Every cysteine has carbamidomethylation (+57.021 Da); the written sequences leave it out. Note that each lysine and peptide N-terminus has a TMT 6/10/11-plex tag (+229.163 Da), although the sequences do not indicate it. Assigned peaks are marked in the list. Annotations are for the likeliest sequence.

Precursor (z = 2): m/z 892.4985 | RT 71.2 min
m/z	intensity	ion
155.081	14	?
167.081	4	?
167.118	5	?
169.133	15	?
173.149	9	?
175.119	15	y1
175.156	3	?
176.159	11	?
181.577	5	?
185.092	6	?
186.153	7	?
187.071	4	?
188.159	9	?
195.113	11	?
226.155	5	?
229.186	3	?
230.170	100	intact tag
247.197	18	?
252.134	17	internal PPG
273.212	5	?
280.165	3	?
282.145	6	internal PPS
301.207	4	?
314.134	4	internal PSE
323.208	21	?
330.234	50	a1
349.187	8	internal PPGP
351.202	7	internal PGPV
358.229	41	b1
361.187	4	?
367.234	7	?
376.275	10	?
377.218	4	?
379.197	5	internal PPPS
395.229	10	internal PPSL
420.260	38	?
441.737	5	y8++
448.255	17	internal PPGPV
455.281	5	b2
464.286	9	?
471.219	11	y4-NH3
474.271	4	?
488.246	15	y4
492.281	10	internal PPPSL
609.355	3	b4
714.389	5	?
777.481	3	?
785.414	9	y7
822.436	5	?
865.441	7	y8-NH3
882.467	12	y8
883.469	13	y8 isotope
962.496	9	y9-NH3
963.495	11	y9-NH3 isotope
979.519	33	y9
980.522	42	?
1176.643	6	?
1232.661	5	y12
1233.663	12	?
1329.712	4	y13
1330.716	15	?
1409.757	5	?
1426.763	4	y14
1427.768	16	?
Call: QPPGPVPPPSLPSER
Estimated probability: 0.99
Modifications: only the fixed ones | Chemical formula: C78[13C]4H131N20[15N]O23 | Mass error: -0.4 ppm | Share of listed intensity explained: 56% | Species: Mus musculus | Precursor neutral mass: 1782.982 Da | Order not fixed by the main ion series: P5-V6, P9-L11, P12-E14

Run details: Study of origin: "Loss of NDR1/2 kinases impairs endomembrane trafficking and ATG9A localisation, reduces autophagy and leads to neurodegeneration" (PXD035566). This one is from Mus musculus. Sample conditions: strain: C57BL/6J background; material: hippocampus; time: postnatal day 20; extract: total proteome (phospho-enrichment flow-through), high-pH reversed-phase fraction; tmt mix: 5 control and 5 Ndr1/2 double knockout hippocampi; fraction: high-pH fraction 4. Proteolytic enzyme: trypsin. Recorded with HCD fragmentation (instrument: Orbitrap Eclipse).